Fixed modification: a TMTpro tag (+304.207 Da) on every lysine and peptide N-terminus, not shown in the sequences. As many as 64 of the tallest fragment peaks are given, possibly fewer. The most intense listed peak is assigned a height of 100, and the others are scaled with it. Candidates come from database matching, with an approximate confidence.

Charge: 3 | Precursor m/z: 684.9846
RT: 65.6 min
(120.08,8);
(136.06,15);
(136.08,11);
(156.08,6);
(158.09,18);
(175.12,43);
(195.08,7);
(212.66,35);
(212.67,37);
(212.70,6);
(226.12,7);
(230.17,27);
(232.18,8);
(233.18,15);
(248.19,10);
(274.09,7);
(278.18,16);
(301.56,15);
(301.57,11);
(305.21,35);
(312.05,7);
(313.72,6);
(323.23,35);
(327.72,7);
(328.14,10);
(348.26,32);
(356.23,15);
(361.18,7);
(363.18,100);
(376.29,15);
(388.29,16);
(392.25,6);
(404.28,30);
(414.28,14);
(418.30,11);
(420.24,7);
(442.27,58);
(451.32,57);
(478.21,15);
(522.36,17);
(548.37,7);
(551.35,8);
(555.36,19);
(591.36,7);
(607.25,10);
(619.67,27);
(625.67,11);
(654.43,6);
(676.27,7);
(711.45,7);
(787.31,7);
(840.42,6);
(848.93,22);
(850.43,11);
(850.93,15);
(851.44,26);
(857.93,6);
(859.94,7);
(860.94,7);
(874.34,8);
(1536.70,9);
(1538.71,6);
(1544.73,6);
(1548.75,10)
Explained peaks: imm F 120.08 | y1-NH3 158.09 | y1 175.12 | whole tag 305.21 | y3 363.18 | a1 376.29 | b1 404.28 | y4 478.21 | b2 551.35 | b5-H3PO4 2+ 591.36 | y5 607.25 | y6-H3PO4 676.27
Candidate: VFKS[+79.9663]ES[+79.9663]EDGMR
Conf.: 99%
Runners-up: none
Explained intensity: 28%; Bonds covered: 6 of 10; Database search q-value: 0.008; Taxon: Mus musculus; Measured neutral mass: 2051.932 Da; Stretches of unproven order: K3-S6, G9-M10

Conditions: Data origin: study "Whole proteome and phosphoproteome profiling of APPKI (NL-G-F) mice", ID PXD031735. Sample species: Mus musculus. Sample conditions: material: brain. Proteolysis: trypsin. Instrument used: Q Exactive HF. Fragmentation used: HCD.